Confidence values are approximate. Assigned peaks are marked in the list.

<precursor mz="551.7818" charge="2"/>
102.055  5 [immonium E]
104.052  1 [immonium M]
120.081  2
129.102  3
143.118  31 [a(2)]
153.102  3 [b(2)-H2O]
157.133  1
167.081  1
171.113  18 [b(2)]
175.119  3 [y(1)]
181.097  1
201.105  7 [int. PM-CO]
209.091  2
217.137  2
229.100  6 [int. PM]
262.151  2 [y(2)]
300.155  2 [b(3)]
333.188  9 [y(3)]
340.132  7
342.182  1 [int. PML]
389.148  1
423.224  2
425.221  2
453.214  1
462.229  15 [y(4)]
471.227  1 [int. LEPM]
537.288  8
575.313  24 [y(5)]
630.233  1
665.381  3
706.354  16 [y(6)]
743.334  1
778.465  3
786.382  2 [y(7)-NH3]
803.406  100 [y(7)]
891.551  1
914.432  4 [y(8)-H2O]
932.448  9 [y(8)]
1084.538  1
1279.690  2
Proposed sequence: GLEPMLEASR - very strong, 99%
Explained intensity: 85%; Backbone bonds with an ion: 8 of 9; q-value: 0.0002; Order taken from the database: G1-L2

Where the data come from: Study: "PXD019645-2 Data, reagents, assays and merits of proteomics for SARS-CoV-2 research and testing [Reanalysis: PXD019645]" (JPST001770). The protein sample was treated with trypsin for digestion. Measured on Orbitrap Fusion Lumos.